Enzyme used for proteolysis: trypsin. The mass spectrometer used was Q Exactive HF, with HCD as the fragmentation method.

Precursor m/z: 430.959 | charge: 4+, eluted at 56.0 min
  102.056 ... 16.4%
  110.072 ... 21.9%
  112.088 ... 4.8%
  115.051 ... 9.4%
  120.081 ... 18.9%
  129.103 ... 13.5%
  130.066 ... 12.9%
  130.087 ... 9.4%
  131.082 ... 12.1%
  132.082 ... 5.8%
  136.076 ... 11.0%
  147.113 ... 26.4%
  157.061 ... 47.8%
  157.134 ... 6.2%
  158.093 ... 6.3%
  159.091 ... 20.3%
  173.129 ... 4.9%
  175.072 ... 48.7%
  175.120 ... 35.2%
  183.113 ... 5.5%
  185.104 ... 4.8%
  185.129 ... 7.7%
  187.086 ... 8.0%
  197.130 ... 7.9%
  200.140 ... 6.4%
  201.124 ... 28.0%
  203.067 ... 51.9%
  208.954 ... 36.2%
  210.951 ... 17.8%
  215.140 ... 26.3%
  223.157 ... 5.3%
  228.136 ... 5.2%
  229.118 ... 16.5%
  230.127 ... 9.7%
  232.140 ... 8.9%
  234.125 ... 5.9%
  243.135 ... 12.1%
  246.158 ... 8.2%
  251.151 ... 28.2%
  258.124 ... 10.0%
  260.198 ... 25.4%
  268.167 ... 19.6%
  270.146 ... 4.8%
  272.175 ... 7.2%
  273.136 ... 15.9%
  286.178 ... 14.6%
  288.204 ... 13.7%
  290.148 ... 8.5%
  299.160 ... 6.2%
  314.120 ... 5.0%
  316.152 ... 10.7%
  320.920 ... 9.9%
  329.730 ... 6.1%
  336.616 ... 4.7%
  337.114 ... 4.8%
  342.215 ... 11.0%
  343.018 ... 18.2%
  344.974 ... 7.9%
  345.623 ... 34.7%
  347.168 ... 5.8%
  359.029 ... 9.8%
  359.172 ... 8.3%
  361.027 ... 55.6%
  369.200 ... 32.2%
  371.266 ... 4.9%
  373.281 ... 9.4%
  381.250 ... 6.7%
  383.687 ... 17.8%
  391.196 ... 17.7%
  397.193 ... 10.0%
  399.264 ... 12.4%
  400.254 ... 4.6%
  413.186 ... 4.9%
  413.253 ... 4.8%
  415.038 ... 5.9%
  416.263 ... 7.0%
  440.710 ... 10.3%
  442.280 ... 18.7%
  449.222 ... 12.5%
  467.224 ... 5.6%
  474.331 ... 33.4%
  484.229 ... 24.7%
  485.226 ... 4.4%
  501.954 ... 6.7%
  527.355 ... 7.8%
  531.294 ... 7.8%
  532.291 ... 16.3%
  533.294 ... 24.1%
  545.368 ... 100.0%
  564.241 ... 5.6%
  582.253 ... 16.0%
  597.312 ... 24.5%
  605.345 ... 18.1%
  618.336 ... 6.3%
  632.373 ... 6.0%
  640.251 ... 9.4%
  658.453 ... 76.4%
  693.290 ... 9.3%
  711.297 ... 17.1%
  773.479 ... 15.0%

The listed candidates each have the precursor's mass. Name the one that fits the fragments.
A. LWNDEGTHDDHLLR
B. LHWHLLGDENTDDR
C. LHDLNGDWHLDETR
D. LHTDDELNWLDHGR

Answer D: LHTDDELNWLDHGR. Matching b and y ions: 2 for A, 3 for B, 2 for C and 12 for D.

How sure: 0.99
Fragment annotation: 102.056 imm E; 110.072 imm H; 112.088 imm R-NH3; 158.093 y1-NH3; 159.091 imm W; 175.120 y1; 185.104 y3²⁺; 223.157 a2; 232.140 y2; 251.151 b2; 299.160 y5²⁺; 369.200 y3; 383.687 y6-NH3²⁺; 440.710 y7-NH3²⁺; 449.222 y7²⁺; 467.224 b4; 484.229 y4; 564.241 b5-H2O; 582.253 b5; 597.312 y5; 693.290 b6-H2O; 711.297 b6